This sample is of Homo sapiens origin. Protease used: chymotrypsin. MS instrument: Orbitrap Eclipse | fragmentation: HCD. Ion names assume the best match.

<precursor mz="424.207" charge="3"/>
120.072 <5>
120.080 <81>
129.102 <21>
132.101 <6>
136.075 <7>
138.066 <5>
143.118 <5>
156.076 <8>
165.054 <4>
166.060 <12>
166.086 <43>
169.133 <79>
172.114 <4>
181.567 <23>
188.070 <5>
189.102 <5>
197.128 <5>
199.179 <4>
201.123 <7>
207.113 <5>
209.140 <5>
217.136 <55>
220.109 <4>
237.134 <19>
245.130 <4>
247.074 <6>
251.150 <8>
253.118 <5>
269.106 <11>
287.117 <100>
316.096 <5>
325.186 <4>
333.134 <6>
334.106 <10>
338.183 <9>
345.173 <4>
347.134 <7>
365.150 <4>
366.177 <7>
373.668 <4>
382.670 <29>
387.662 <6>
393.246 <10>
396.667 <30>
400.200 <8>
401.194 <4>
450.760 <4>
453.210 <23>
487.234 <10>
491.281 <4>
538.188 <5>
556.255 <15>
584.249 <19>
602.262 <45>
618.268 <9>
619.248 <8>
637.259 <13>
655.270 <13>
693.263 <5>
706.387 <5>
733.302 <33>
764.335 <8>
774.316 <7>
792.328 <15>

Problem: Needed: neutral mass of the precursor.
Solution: Result 1269.599 Da; calc: (m/z − 1.00728) × 3.

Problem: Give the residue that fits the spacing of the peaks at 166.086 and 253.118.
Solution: Peak-to-peak difference 87.032; matches serine (S), residue mass 87.032.

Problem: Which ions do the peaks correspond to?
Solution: y1 +F (166.086), y2 +S (253.118), b2 +VH (237.134), b3 +E (366.177), b6 +DSS (655.270), b7 +H (792.328), b7^2+ (396.667), b8^2+ +I (453.210), b6-H2O (637.259), b7-H2O (774.316), b7-H2O^2+ (387.662), a2 (209.140), a3 (338.183), a7 (764.335), F immonium (120.080)

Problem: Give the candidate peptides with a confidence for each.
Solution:
* VHEDSSHIISF | secure, 99%

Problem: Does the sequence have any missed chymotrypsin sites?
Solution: None present.

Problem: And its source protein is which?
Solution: Small G protein signaling modulator 1 (SGSM1, Q2NKQ1), residues 35 to 45.

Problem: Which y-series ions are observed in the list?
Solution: y1 and y2.